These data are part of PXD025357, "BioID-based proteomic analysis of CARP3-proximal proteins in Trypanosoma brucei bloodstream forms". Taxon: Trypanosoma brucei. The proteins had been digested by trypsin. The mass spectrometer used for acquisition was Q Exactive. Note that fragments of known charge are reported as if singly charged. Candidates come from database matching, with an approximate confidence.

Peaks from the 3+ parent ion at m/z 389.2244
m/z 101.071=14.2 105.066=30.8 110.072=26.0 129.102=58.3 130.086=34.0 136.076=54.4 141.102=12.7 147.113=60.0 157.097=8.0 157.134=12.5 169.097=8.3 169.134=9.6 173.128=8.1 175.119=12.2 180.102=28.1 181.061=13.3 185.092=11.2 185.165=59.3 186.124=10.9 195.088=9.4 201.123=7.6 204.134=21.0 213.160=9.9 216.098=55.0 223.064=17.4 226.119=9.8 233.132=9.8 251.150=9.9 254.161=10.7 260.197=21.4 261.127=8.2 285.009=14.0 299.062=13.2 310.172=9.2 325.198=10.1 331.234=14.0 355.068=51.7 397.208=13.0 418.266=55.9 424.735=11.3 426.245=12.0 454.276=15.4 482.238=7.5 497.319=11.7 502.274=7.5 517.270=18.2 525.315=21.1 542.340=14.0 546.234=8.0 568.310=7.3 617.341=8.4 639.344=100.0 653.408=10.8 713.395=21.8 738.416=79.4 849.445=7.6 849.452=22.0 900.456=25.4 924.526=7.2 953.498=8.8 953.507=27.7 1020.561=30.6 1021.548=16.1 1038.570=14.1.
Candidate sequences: {"VLSQVGK(+57.02)SYK": "75%", "something unlisted": "25%"}
Precursor neutral mass: 1164.651 Da
Annotation:
147.113  y1
310.172  y2
397.208  y3
639.344  y5
738.416  y6
953.507  y8
213.160  b2
129.102  y1-H2O
130.086  y1-NH3
849.445  y7-NH3
424.735  y7-H2O^2
185.165  a2
101.071  Q immonium
136.076  Y immonium